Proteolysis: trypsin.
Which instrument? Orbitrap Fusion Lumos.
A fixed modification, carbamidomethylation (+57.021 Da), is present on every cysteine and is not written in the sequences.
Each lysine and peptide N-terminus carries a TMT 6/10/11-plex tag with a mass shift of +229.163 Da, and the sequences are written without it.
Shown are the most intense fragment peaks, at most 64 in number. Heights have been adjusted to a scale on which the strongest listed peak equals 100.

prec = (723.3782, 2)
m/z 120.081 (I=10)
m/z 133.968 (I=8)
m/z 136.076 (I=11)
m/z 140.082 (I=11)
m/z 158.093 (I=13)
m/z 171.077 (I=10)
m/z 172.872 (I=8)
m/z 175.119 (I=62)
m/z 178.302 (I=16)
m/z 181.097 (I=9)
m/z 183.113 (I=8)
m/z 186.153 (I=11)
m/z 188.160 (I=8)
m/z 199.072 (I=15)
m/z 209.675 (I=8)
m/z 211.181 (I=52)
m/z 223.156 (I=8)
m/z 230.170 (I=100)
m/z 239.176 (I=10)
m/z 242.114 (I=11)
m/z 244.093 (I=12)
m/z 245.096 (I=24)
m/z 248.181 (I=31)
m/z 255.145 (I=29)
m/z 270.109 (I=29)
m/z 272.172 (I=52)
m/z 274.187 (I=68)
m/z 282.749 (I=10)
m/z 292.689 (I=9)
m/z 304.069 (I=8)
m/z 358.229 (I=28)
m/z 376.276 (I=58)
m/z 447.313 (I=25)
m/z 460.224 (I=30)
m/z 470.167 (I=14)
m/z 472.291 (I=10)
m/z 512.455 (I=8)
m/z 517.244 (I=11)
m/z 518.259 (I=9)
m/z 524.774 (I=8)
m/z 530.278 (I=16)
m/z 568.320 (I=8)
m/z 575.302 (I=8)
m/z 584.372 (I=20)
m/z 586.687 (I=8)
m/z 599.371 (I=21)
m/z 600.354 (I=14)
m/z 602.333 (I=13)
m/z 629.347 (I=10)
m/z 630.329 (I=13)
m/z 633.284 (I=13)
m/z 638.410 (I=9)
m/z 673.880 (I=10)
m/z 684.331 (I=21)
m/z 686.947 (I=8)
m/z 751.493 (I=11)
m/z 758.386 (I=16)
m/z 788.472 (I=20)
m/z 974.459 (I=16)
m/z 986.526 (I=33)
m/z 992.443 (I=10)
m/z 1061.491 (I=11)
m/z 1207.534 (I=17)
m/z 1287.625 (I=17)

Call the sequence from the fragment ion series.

For precursor m/z 723.3782 and charge 2+: neutral mass 1444.742 Da.

y series, read from the C-terminus, starting from water plus a proton (19.018):
y1 175.119: +156.101 = R
y2 272.172: +97.053 = P
y4 472.291: +200.119 = a mass that would fit L/I + S, or T + V
y? 986.526: +514.235 = an unread stretch
Subtracting the last y ion from MH+: 459.22 = perhaps D + D, after taking off the terminal +229.16

b series, reading in from the N-terminus, initial value a proton (1.007):
b2 460.224: +459.217 = perhaps D + D, after taking off the terminal +229.16
b3 517.244: +57.020 = G
b4 630.329: +113.085 = L/I
b5 758.386: +128.057 = Q
b7 974.459: +216.073 = a mass that would fit D + T, or E + S
b8 1061.491: +87.032 = S
Last b ion to MH+ minus water: 366.25 = an unread stretch

Between the cleavages of b 1061.491 and y 272.172, by the precursor mass: 113.09 = L/I

So far the sequence reads [459.217 Da]GLQ[216.073 Da]SLPR, with masses in place of the unread parts. Leu and Ile weigh the same, so both are written L.

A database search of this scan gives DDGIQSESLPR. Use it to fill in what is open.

(+229.16)-DD weighs 459.217, for the gap of 459.217.
SE weighs 216.075, for the gap of 216.073.
Peptide mass: 1444.736 Da (calculated).

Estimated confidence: 99%
Ions assigned: 175.119 y1; 272.172 y2; 472.291 y4; 986.526 y9; 460.224 b2; 517.244 b3; 630.329 b4; 758.386 b5; 974.459 b7; 1061.491 b8; 158.093 y1-NH3; 255.145 y2-NH3; 602.333 a4; 230.170 intact tag